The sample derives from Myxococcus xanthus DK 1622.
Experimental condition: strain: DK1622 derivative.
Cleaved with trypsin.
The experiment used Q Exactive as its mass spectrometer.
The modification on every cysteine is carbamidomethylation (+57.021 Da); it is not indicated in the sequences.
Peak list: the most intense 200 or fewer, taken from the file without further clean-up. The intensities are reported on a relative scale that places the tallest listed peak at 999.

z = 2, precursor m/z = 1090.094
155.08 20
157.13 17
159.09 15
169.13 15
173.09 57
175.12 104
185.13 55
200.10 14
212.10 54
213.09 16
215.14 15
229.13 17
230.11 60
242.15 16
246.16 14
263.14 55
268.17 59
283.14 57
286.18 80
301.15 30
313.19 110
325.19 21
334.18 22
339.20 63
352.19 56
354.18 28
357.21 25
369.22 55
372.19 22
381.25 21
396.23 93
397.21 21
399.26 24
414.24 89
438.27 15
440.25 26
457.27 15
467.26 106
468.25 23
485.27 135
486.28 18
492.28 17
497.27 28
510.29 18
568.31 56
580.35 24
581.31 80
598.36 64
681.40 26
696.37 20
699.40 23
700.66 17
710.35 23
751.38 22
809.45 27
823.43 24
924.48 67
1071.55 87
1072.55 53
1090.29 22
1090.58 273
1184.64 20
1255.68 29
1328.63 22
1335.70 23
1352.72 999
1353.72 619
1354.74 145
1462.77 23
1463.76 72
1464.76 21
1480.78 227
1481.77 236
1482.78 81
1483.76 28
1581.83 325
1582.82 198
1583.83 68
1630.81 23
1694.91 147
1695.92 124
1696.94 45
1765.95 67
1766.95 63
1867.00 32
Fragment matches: 175.12 -> y1, 246.16 -> y2, 581.31 -> y5, 710.35 -> y6, 823.43 -> y7, 924.48 -> y8, 1071.55 -> y9, 1184.64 -> y10, 1352.72 -> y12, 1480.78 -> y13, 1581.83 -> y14, 1694.91 -> y15, 1765.95 -> y16, 1867.00 -> y17, 185.13 -> b2, 313.19 -> b3, 414.24 -> b4, 485.27 -> b5, 598.36 -> b6, 699.40 -> b7, 229.13 -> y2-NH3, 1335.70 -> y12-NH3, 1462.77 -> y13-H2O, 1463.76 -> y13-NH3, 396.23 -> b4-H2O, 397.21 -> b4-NH3, 467.26 -> b5-H2O, 580.35 -> b6-H2O, 681.40 -> b7-H2O, 809.45 -> b8-H2O, 157.13 -> a2, 457.27 -> a5, 155.08 -> TA-H2O internal, 173.09 -> TA internal, 200.10 -> AQ internal, 212.10 -> QT-H2O internal, 215.14 -> LT internal, 230.11 -> QT internal, 268.17 -> TAL-H2O internal, 283.14 -> AQT-H2O internal, 286.18 -> TAL internal, 301.15 -> AQT internal, 372.19 -> AQTA internal, 440.25 -> LTQP internal, 486.28 -> b5 isotope, 1072.55 -> y9 isotope, 1353.72 -> y12 isotope, 1354.74 -> y12 2nd isotope, 1464.76 -> y13-NH3 isotope, 1481.77 -> y13 isotope, 1482.78 -> y13 2nd isotope, 1582.82 -> y14 isotope, 1583.83 -> y14 2nd isotope, 1695.92 -> y15 isotope, 1696.94 -> y15 2nd isotope, 1766.95 -> y16 isotope
Best hit: LAQTALTQPALFTLEYATAR
Posterior probability: 99%
Alternative assignments: none
Mods: none | Elemental formula: C99H159N25O30 | Bonds covered: 15 of 19 | From protein: Polyketide synthase type I (MXAN_3621, Q1D6B5) | Position in protein: 631-650 | Neutral mass: 2178.173 Da